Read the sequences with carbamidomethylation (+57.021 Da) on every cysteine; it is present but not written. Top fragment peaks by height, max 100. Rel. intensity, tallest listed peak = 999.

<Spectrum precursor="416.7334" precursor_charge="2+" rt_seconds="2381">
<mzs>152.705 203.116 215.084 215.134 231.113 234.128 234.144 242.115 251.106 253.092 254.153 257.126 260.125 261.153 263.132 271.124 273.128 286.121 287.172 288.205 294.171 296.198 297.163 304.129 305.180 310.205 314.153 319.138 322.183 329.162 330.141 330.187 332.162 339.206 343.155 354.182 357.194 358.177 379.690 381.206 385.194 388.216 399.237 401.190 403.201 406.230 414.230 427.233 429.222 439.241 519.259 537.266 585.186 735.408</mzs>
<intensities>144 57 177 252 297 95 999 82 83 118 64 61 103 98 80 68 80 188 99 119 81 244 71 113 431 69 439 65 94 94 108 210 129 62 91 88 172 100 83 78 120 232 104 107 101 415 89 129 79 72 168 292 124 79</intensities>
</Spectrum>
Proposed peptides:
  PVVMTASK (95%)
Modified residues: none
Molecular formula: C36H65N9O11S
Neutral mass: 831.452 Da
Peaks accounted for: {"y2": 234.144, "internal TAS-H2O": 242.115, "internal TAS": 260.125, "y3-H2O": 287.172, "b3": 296.198, "y3": 305.180, "internal VMT-H2O": 314.153, "internal VMT": 332.162, "y4-H2O": 388.216, "internal VMTA": 403.201, "y4": 406.230, "b4": 427.233, "y5-H2O": 519.259, "y5": 537.266, "y7": 735.408}

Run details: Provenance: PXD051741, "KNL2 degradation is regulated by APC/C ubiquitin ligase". The sample was taken from Arabidopsis thaliana. The study asks how the kinetochore protein KNL2 is degraded in Arabidopsis and tests the role of the APC/C ubiquitin ligase. Tagged KNL2 was affinity-purified from Arabidopsis suspension cells, and the co-purified proteins were identified by gel-based LC-MS/MS to find interaction partners, including ubiquitin-pathway proteins. Digestion enzyme: trypsin. What were the spectra measured on? maXis.